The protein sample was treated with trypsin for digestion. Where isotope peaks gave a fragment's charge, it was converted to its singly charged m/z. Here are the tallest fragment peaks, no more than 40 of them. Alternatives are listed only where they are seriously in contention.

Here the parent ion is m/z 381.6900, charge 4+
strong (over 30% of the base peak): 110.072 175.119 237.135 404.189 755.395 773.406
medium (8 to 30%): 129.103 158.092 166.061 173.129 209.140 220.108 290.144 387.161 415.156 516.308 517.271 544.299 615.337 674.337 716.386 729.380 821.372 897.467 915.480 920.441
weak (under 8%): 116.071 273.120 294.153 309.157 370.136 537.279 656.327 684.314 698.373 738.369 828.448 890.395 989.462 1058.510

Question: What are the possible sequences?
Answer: VHGLHATGM(ox)SLNDR (confidence 99%)

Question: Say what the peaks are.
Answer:
imm(H) 110.07
y1-NH3 158.09
y1 175.12
a2 209.14
b2 237.14
y2-NH3 273.12
y2 290.14
b3 294.15
y3-NH3 387.16
y3 404.19
a5 516.31
y4 517.27
b5 544.30
b6 615.34
b7-H2O 698.37
b7 716.39
b8-H2O 755.40
b8 773.41
b9 920.44
b10-H2O 989.46

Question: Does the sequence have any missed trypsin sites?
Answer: No site was missed.

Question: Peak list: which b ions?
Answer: b2, b3, b5, b6, b7, b8 and b9.

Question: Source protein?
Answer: Chromatin target of PRMT1 protein-like isoform X1 (LOC118278107, A0A9R0DH43, Spodoptera frugiperda), residues 6 to 19; the same sequence is also encoded elsewhere (other genes: 1).

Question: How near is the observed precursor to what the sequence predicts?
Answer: A theoretical m/z of 381.6900 puts the error at -0.1 ppm.